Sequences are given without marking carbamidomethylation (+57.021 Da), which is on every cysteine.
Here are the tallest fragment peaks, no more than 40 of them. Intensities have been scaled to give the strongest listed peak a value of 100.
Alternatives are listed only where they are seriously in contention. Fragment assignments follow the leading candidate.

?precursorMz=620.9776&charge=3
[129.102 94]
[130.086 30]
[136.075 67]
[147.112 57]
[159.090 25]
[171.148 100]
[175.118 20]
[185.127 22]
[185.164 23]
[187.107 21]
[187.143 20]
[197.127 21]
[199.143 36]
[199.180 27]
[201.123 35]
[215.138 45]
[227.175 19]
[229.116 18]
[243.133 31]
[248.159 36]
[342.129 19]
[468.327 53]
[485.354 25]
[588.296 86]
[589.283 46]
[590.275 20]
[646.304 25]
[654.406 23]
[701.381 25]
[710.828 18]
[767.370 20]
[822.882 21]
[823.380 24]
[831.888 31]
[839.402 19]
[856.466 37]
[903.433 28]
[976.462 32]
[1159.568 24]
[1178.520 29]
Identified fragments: 147.112 = y1; 839.402 = y6; 976.462 = y7; 1178.520 = y9; 646.304 = y10++; 710.828 = y11++; 767.370 = y12++; 831.888 = y13++; 199.143 = b2; 129.102 = y1-H2O; 130.086 = y1-NH3; 822.882 = y13-H2O++; 823.380 = y13-NH3++; 171.148 = a2
Putative peptide: VVELEISDHEMERFK
Probability: 0.99
Mods: none; Calculated mass: 1859.9087 Da; Share of listed intensity explained: 39%; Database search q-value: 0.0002; Order not shown by the fragments: S7-D8, E10-F14

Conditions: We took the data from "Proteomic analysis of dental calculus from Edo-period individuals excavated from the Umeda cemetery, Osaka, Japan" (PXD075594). Calculus (<10 mg) decalcified with EDTA (Tryps-IN protocol); EDTA supernatant and washed pellet fractions digested with trypsin and Lys-C, C18 StageTip cleanup; LC-MS/MS on Orbitrap Q Exactive Plus. Experimental condition: organism: Homo sapiens; material: dental calculus (archaeological). The enzyme used for digestion was trypsin. Acquisition: HCD on Q Exactive Plus.